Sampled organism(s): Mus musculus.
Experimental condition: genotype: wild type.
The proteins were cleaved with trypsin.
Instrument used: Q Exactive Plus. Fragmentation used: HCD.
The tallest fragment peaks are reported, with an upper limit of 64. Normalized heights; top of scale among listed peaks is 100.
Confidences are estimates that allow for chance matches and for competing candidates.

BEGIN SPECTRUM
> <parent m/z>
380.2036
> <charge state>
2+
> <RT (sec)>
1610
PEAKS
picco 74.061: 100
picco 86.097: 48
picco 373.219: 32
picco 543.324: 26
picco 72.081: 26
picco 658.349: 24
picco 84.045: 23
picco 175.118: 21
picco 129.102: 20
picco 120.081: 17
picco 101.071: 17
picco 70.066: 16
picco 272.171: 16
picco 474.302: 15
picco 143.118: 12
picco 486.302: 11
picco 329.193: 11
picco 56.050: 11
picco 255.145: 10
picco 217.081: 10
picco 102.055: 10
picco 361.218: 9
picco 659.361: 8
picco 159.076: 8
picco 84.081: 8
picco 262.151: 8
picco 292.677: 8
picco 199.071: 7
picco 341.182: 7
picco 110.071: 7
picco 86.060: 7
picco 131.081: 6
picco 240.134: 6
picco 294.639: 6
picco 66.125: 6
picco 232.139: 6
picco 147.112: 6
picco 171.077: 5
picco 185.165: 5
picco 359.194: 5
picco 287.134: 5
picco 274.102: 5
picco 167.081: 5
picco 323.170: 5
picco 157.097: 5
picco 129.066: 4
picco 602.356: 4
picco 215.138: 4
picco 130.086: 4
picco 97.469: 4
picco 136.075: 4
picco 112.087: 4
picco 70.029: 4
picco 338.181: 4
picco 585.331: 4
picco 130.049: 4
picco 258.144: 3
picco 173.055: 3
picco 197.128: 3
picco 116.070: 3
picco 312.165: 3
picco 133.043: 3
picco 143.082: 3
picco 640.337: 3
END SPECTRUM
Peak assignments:
175.12  y_1+
272.17  y_2+
658.35  y_6+
159.08  b_2+
258.14  b_3+
359.19  b_4+
255.15  y_2-NH3+
640.34  y_6-H2O+
240.13  b_3-H2O+
341.18  b_4-H2O+
74.06  a_1+
131.08  a_2+
70.07  Imm-P
72.08  Imm-V
84.05  Imm-E-H2O
102.06  Imm-E
112.09  Imm-R-NH3
Proposed peptide: TGVTEPR - 0.95
Formula: C31H54N10O12; Mass error: +0.5 ppm; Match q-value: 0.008; Organism: Mus musculus; Precursor neutral mass: 758.393 Da; Order not shown by the fragments: none